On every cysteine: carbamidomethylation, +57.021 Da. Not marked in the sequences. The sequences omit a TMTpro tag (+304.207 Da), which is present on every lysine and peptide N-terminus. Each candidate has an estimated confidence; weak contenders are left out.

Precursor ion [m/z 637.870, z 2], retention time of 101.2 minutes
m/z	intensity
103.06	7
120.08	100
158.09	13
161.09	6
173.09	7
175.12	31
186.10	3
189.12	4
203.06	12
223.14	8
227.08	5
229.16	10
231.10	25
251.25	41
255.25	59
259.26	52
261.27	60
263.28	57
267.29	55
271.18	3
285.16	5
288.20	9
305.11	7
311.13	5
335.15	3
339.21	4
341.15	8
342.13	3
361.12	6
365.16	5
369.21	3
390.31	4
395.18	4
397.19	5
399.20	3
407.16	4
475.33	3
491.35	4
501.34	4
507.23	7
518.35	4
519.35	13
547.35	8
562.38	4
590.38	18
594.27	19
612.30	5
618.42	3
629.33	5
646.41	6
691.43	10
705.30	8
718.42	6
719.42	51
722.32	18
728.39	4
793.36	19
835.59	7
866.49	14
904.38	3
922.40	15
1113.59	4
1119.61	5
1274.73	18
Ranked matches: {"LEVPEDIR": "45%", "LEVPEDLR": "45%"}
Observed mass: 1273.725 Da
Peak assignments under the best match:
158.09 → y1-17
175.12 → y1
271.18 → y2-17
288.20 → y2
390.31 → a1
519.35 → a2
547.35 → b2
612.30 → y5-17
618.42 → a3
629.33 → y5
646.41 → b3
728.39 → y6
1274.73 → p

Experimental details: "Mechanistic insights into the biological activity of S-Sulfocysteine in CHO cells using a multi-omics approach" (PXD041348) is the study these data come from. Sampled organism(s): Cricetulus griseus. The sample: run type: fraction series; strain: CHO-K1 GS; material: cells; extract: tryptic peptides, high pH reversed-phase fraction; fraction: fraction 1. The digesting enzyme was trypsin. The data come from timsTOF Pro.